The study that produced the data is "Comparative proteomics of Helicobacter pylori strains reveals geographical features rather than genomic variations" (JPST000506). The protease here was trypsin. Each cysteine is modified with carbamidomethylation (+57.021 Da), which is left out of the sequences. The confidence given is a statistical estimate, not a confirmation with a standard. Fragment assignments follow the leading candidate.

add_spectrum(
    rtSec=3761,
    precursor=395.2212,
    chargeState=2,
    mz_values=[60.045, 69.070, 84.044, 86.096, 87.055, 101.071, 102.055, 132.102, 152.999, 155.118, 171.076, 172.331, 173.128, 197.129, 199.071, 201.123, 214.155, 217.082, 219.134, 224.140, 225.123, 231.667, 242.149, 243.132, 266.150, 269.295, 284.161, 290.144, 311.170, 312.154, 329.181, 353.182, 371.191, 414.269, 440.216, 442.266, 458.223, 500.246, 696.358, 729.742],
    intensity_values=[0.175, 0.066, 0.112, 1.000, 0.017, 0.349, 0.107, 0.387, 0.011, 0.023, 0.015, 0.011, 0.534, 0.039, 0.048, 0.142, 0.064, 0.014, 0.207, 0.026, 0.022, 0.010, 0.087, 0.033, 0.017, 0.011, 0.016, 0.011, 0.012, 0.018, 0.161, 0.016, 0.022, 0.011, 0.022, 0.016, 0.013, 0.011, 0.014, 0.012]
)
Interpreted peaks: y1 +I = 132.10 | y2 +S = 219.13 | b2 +SL = 201.12 | b3 +Q = 329.18 | b4 +I = 442.27 | b3-H2O = 311.17 | b3-NH3 = 312.15 | a1 = 60.05 | a2 = 173.13 | a4 = 414.27 | internal ES-H2O = 199.07 | internal LQ-CO = 214.16 | internal ES = 217.08 | internal IE-H2O = 225.12 | internal LQ = 242.15 | internal IE = 243.13 | internal QIE-H2O = 353.18 | internal QIE = 371.19 | internal QIES = 458.22 | Imm-E-H2O = 84.04 | Imm-L/I = 86.10 | Imm-Q = 101.07 | Imm-E = 102.06
Peptide call: SLQIESI (95%)
Mods: none | Formula: C34H60N8O13 | Theoretical neutral mass: 788.4280 Da | Error: -0.2 ppm | Share of listed intensity explained: 91% | Backbone bonds with an ion: 5 of 6 | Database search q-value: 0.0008 | Protein: UPF0174 protein HP_1588 (HP_1588, O26107) | Residues: 247-253 | Taxon: Helicobacter pylori | Measured neutral mass: 788.428 Da